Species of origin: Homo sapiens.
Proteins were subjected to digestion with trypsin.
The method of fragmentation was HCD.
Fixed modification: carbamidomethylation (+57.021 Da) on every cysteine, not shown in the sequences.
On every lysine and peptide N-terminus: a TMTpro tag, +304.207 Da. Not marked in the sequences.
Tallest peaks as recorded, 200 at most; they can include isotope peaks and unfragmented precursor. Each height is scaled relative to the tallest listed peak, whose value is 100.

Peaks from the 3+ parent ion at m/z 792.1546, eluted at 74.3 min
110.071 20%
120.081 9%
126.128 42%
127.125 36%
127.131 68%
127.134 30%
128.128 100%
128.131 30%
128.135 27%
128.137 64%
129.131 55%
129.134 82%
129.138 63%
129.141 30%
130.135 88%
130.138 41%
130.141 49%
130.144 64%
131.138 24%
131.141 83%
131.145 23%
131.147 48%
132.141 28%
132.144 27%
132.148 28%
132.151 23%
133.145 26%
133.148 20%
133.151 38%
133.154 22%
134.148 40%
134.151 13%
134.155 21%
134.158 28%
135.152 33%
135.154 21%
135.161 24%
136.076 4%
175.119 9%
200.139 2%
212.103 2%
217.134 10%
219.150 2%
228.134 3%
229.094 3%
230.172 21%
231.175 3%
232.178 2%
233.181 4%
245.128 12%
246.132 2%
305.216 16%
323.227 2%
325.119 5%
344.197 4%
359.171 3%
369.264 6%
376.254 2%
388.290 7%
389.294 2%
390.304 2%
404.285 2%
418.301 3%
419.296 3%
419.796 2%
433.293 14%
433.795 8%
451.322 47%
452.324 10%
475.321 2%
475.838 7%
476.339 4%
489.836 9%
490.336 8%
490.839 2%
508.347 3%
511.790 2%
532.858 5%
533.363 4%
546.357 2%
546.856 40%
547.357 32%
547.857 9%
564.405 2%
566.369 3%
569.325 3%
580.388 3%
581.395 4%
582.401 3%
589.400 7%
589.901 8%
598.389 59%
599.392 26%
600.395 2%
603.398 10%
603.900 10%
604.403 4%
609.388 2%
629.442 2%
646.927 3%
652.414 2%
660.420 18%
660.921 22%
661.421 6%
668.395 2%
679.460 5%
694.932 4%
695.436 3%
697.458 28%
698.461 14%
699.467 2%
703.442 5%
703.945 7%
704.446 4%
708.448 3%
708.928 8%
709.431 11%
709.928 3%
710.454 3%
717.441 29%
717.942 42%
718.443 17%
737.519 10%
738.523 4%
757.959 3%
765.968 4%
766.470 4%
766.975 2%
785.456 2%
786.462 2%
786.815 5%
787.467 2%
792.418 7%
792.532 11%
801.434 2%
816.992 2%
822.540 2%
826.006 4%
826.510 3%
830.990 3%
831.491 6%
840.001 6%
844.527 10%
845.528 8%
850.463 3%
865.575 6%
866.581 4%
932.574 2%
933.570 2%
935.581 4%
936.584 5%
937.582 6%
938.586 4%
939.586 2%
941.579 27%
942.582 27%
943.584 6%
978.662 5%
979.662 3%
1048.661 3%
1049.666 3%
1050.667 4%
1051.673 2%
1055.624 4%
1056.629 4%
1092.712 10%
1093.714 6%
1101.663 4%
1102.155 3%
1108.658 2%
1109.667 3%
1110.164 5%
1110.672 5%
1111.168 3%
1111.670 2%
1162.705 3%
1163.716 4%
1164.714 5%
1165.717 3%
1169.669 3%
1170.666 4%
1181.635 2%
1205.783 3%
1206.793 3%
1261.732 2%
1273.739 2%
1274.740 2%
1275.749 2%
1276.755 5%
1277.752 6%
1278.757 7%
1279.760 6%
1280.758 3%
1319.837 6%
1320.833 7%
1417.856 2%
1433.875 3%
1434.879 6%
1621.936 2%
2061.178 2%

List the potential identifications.
1. KQININNPFVFK 0.99

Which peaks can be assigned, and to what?
120.081	immonium F
126.128	reporter
127.125	reporter
127.131	reporter
127.134	reporter
128.128	reporter
128.131	reporter
128.135	reporter
128.137	reporter
129.131	reporter
129.134	reporter
129.138	reporter
129.141	reporter
130.135	reporter
130.138	reporter
130.141	reporter
130.144	reporter
131.138	reporter
131.141	reporter
131.145	reporter
131.147	reporter
132.141	reporter
132.144	reporter
132.148	reporter
132.151	reporter
133.145	reporter
133.148	reporter
133.151	reporter
133.154	reporter
134.148	reporter
134.151	reporter
134.155	reporter
134.158	reporter
135.152	reporter
135.154	reporter
135.161	reporter
200.139	int IN-CO
212.103	int NP
217.134	int PF-CO
228.134	int IN
229.094	int NN
245.128	int PF
246.132	int PF iso1
305.216	tag ion
344.197	int PFV
359.171	int NPF
369.264	b(1)²⁺
433.293	b(2)²⁺
433.795	b(2)²⁺ iso1
451.322	y(1)
452.324	y(1) iso1
489.836	b(3)²⁺
490.336	b(3)²⁺ iso1
490.839	b(3)²⁺ iso2
546.856	b(4)²⁺
547.357	b(4)²⁺ iso1
547.857	b(4)²⁺ iso2
598.389	y(2)
599.392	y(2) iso1
600.395	y(2) iso2
603.398	b(5)²⁺
603.900	b(5)²⁺ iso1
604.403	b(5)²⁺ iso2
660.420	b(6)²⁺
660.921	b(6)²⁺ iso1
661.421	b(6)²⁺ iso2
697.458	y(3)
698.461	y(3) iso1
699.467	y(3) iso2
708.928	b(7)-NH3²⁺
709.431	b(7)-NH3²⁺ iso1
709.928	b(7)-NH3²⁺ iso2
717.441	b(7)²⁺
717.942	b(7)²⁺ iso1
718.443	b(7)²⁺ iso2
737.519	b(1)
738.523	b(1) iso1
765.968	b(8)²⁺
766.470	b(8)²⁺ iso1
766.975	b(8)²⁺ iso2
830.990	b(9)-NH3²⁺
844.527	y(4)
845.528	y(4) iso1
865.575	b(2)
866.581	b(2) iso1
941.579	y(5)
942.582	y(5) iso1
943.584	y(5) iso2
978.662	b(3)
979.662	b(3) iso1
1055.624	y(6)
1056.629	y(6) iso1
1092.712	b(4)
1093.714	b(4) iso1
1169.669	y(7)
1170.666	y(7) iso1
1205.783	b(5)
1206.793	b(5) iso1
1319.837	b(6)
1320.833	b(6) iso1
1433.875	b(7)
1434.879	b(7) iso1

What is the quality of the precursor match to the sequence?
Theoretical m/z = 792.1524, thus error = +2.8 ppm.

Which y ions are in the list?
y1, y2, y3, y4, y5, y6 and y7.

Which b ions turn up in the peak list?
b1, b2, b3, b4, b5, b6, b7 and b8.